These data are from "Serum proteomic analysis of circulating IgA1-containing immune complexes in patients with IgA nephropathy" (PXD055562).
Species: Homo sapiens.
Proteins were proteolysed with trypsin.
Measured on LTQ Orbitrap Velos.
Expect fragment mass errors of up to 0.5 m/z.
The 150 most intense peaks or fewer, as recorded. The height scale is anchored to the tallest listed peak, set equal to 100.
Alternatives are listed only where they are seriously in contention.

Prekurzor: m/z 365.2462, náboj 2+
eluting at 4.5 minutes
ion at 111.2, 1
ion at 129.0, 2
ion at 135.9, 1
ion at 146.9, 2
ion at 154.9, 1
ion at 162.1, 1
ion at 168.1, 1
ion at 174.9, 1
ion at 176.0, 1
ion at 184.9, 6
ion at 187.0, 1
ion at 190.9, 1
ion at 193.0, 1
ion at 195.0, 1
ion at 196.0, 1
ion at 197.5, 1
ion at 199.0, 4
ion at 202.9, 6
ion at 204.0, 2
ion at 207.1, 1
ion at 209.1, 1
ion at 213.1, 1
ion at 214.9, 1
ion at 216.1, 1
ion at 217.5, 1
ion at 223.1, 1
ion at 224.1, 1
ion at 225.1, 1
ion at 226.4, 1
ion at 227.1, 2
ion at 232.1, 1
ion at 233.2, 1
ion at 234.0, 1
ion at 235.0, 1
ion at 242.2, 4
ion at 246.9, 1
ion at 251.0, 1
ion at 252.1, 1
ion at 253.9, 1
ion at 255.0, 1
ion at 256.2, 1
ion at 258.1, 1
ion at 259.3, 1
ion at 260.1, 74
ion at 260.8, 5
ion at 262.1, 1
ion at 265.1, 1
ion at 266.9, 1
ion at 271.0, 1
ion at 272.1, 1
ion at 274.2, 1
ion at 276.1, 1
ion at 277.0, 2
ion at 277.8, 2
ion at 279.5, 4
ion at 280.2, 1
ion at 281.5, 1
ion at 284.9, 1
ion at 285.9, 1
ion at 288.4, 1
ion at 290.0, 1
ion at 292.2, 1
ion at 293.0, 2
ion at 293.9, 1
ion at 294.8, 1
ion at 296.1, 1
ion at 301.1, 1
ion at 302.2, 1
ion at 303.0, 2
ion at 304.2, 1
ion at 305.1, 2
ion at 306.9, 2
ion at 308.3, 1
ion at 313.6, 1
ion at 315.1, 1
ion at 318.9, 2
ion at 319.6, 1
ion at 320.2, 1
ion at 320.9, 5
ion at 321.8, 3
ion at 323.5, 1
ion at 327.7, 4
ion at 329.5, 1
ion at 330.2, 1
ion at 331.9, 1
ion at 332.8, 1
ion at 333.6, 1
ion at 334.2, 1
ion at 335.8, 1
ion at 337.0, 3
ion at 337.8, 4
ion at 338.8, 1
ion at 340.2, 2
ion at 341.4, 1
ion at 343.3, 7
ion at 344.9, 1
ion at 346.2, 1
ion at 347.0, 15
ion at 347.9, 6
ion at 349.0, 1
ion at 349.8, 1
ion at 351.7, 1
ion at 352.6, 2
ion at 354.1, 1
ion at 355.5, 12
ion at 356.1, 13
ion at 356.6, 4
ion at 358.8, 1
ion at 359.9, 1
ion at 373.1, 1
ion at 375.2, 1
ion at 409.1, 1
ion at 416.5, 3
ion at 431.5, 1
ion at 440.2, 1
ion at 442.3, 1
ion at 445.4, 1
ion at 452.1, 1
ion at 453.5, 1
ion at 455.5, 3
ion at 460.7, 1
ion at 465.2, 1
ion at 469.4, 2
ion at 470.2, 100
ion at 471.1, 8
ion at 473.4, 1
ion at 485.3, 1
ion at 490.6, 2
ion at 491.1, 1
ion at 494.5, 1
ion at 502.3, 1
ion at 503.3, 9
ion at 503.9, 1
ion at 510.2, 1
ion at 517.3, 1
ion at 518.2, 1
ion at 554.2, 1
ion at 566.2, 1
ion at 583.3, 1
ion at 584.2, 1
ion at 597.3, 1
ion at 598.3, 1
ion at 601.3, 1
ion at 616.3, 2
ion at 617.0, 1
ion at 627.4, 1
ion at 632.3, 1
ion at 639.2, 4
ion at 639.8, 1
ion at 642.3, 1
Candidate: LIIAATK - about even / LILVSGK - less likely
The fragments do not clearly separate these candidates.
Neutral mass: 728.478 Da
Assigned peaks (first sequence):
227.1 → b2
356.1 → precursor-H2O 2+
503.3 → y5